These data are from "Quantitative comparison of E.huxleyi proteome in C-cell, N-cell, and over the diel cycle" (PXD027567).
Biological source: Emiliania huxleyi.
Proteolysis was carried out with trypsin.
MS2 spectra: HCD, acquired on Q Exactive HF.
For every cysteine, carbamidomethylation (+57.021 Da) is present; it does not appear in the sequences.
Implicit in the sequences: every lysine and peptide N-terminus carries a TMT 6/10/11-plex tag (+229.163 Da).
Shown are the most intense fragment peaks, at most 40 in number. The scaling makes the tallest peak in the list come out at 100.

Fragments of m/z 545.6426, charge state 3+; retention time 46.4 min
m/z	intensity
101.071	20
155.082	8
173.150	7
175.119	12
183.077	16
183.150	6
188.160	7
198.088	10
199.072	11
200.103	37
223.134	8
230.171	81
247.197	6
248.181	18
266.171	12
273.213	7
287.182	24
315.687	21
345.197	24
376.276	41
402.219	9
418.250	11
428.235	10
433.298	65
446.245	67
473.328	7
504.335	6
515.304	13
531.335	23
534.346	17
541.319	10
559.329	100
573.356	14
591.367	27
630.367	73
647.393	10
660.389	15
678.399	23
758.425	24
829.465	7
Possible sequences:
1. DTIAQAQSGTGK: very strong
Mods: only the fixed ones
Precursor error: +1.1 ppm
Share of listed intensity explained: 78%
Cleavages seen: 11 of 11
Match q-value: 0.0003
Residues whose order the peaks leave open: none
What each peak is: 376.276 is y1, 433.298 is y2, 534.346 is y3, 591.367 is y4, 678.399 is y5, 345.197 is b1, 446.245 is b2, 559.329 is b3, 630.367 is b4, 758.425 is b5, 829.465 is b6, 573.356 is y4-H2O, 287.182 is y4-H2O^2+, 660.389 is y5-H2O, 428.235 is b2-H2O, 541.319 is b3-H2O, 418.250 is a2, 531.335 is a3, 200.103 is AQ internal, 101.071 is imm. Q, 230.171 is whole tag